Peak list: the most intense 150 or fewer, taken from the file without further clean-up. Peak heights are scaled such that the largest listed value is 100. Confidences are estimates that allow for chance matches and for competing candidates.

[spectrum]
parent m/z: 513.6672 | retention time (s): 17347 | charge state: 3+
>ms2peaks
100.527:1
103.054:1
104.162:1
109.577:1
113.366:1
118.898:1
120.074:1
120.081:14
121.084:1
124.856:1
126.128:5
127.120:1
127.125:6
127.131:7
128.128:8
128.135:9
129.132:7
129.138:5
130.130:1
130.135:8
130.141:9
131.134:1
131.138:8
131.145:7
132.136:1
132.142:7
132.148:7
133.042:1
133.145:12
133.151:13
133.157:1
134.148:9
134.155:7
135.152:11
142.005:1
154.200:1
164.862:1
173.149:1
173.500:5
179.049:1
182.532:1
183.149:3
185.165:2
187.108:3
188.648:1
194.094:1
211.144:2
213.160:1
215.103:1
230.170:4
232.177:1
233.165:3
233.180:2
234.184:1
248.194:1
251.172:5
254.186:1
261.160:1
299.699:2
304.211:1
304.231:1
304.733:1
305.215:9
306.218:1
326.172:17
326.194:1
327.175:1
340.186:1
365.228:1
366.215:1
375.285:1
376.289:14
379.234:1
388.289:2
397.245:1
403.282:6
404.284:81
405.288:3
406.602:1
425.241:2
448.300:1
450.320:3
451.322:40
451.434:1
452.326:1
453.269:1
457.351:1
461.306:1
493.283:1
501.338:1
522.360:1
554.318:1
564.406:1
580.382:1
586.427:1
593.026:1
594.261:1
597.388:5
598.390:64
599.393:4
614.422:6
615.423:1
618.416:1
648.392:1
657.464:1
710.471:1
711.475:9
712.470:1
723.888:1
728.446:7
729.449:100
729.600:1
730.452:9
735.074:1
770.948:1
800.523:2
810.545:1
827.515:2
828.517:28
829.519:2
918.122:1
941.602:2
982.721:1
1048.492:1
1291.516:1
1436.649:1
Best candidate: [TMTpro]-VPLDVIFK[TMTpro]
Confidence: high
Precursor error: +4.5 ppm
Share of listed intensity explained: 90%
Bond coverage: 7 of 7
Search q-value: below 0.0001
Protein: Lysosome-associated membrane glycoprotein 2 (Lamp2, P17047)
Protein positions: 141-148
Interpreted peaks: 120.081 -> immonium F, 121.084 -> immonium F 13C, 126.128 -> reporter ion, 127.120 -> reporter ion, 127.125 -> reporter ion, 127.131 -> reporter ion, 128.128 -> reporter ion, 128.135 -> reporter ion, 129.132 -> reporter ion, 129.138 -> reporter ion, 130.130 -> reporter ion, 130.135 -> reporter ion, 130.141 -> reporter ion, 131.134 -> reporter ion, 131.138 -> reporter ion, 131.145 -> reporter ion, 132.136 -> reporter ion, 132.142 -> reporter ion, 132.148 -> reporter ion, 133.145 -> reporter ion, 133.151 -> reporter ion, 133.157 -> reporter ion, 134.148 -> reporter ion, 134.155 -> reporter ion, 135.152 -> reporter ion, 183.149 -> internal PL-CO, 185.165 -> internal VI-CO, 187.108 -> internal DV-CO, 211.144 -> internal PL, 213.160 -> internal VI, 215.103 -> internal DV, 233.165 -> internal IF-CO, 261.160 -> internal IF, 299.699 -> y2^2, 305.215 -> intact tag, 306.218 -> intact tag 13C, 326.172 -> internal PLD, 327.175 -> internal PLD 13C, 376.289 -> a1, 404.284 -> b1, 405.288 -> b1 13C, 425.241 -> internal PLDV, 451.322 -> y1, 452.326 -> y1 13C, 501.338 -> b2, 580.382 -> y2-H2O, 586.427 -> a3, 598.390 -> y2, 599.393 -> y2 13C, 614.422 -> b3, 615.423 -> b3 13C, 711.475 -> y3, 729.449 -> b4, 730.452 -> b4 13C, 800.523 -> a5, 810.545 -> y4, 828.517 -> b5, 829.519 -> b5 13C, 941.602 -> b6

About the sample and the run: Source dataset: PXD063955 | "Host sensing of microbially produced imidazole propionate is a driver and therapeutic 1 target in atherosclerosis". Source species: Mus musculus. Proteolysis: trypsin. Tandem mass spectra were obtained on Orbitrap Fusion by means of HCD fragmentation.